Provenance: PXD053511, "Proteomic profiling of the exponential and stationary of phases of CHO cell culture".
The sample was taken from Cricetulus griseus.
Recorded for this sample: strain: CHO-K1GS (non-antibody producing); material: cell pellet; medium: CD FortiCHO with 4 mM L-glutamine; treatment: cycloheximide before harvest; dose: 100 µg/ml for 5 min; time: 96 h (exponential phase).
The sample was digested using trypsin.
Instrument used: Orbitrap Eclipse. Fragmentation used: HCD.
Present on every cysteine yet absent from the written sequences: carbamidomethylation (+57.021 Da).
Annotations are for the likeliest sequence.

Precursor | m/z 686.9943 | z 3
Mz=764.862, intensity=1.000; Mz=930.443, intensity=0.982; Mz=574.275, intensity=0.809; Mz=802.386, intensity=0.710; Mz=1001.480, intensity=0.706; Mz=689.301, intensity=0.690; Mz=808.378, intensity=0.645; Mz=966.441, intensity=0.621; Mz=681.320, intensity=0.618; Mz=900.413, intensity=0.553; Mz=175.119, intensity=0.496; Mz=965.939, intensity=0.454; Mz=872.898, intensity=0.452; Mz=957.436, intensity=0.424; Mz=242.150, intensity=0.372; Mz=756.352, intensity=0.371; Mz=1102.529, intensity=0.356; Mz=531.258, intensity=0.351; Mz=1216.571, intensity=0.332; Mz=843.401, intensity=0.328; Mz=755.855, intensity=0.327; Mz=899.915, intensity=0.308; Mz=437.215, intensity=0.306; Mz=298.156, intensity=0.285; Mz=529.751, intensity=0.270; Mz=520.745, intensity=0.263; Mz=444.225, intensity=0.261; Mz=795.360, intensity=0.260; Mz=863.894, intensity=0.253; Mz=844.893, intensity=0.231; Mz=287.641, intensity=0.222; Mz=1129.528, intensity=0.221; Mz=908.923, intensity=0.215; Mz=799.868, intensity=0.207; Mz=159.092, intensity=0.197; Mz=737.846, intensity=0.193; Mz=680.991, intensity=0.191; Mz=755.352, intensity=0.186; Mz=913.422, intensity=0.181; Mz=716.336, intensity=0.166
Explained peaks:
  175.12 y1
  437.22 y3
  574.28 y4
  287.64 y4^2+
  689.30 y5
  802.39 y6
  930.44 y7
  1001.48 y8
  1102.53 y9
  1216.57 y10
  716.34 y12^2+
  764.86 y13^2+
  808.38 y14^2+
  872.90 y15^2+
  965.94 y16^2+
  444.23 b3
  531.26 b4
  843.40 b7
  957.44 b8
  529.75 b9^2+
  1129.53 b10
  913.42 y7-NH3
  755.86 y13-H2O^2+
  756.35 y13-NH3^2+
  799.87 y14-NH3^2+
  863.89 y15-H2O^2+
  298.16 b2-NH3
  520.75 b9-H2O^2+
  680.99 prec-H2O^3+
  681.32 prec-NH3^3+
  242.15 int(QL)
  159.09 Imm-W
  966.44 y16^2+ 13C
ID: KWESPSQNTAQLDHFDR
Match probability: 99%
Mods: none
Elemental formula: C89H131N27O30
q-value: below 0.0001
Measured neutral mass: 2057.961 Da
Residues whose order the peaks leave open: S6-Q7, F15-D16